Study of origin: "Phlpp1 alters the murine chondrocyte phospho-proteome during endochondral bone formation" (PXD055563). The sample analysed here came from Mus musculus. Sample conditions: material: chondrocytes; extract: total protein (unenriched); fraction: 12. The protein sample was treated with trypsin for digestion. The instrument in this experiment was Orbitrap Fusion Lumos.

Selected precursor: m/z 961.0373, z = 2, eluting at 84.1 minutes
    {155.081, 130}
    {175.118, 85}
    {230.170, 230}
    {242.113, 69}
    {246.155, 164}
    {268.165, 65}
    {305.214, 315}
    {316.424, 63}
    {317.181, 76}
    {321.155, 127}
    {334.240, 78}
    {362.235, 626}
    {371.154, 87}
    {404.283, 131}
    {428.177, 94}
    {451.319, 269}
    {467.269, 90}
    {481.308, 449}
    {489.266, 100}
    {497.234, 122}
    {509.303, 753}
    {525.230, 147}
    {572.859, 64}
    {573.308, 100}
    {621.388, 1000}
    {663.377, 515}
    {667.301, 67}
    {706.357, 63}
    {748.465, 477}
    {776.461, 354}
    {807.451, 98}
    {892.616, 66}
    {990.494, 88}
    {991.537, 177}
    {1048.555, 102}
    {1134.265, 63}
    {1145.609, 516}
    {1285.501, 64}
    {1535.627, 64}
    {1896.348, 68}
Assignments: 451.319: y1, 621.388: y3, 807.451: y5, 991.537: y7, 1048.555: y8, 1145.609: y9, 573.308: y9(2+), 362.235: b1, 509.303: b2, 663.377: b4, 776.461: b5, 334.240: a1, 481.308: a2, 748.465: a5, 155.081: internal-PG, 242.113: internal-GPS, 268.165: internal-PGL, 371.154: internal-PSGE, 525.230: internal-PGPSGE, 305.214: tag ion
Ranking: {"(tmtpro)-GFPGLPGPSGEP(ox)GK(tmtpro)": "75%"}